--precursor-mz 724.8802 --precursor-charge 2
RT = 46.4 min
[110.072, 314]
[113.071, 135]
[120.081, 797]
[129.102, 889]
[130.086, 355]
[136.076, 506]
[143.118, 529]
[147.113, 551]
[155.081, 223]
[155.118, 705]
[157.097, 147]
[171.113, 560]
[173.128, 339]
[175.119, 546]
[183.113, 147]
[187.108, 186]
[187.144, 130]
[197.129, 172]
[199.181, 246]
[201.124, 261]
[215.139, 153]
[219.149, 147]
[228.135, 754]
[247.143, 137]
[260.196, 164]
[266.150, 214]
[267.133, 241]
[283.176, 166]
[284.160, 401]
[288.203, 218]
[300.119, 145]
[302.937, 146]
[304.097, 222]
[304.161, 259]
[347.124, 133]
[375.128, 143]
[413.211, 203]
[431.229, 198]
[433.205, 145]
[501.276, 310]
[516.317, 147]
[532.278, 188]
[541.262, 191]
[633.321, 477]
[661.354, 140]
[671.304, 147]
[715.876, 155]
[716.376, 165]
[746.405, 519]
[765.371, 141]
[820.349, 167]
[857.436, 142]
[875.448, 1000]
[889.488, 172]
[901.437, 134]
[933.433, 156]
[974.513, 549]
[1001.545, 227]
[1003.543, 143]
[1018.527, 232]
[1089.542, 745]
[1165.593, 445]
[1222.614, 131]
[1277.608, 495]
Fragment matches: 147.113 = y(1), 260.196 = y(2), 516.317 = y(4), 889.488 = y(7), 1018.527 = y(8), 1165.593 = y(9), 284.160 = b(2), 431.229 = b(3), 820.349 = b(6), 933.433 = b(7), 129.102 = y(1)-H2O, 130.086 = y(1)-NH3, 266.150 = b(2)-H2O, 267.133 = b(2)-NH3, 413.211 = b(3)-H2O, 671.304 = b(5)-H2O, 715.876 = precursor-H2O++, 716.376 = precursor-NH3++, 120.081 = F immonium
First choice: [Delta:H(2)C(2)]-EKFEEMIQQIK
Match probability: 85%
Mods: an acetaldehyde adduct on the N-terminus; Share of listed intensity explained: 30%; Backbone bonds with an ion: 7 of 10; Protein's organism: Homo sapiens; Observed mass: 1447.746 Da

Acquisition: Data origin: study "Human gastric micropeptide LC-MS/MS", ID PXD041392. The biological material was derived from Homo sapiens. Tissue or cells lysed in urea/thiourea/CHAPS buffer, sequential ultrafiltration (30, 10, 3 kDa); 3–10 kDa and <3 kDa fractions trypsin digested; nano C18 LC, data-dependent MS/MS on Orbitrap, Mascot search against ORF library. Experimental condition: extract: 3-10 kDa ultrafiltration fraction. Proteolysis: trypsin. Instrument: Orbitrap Fusion Lumos (fragmentation by HCD).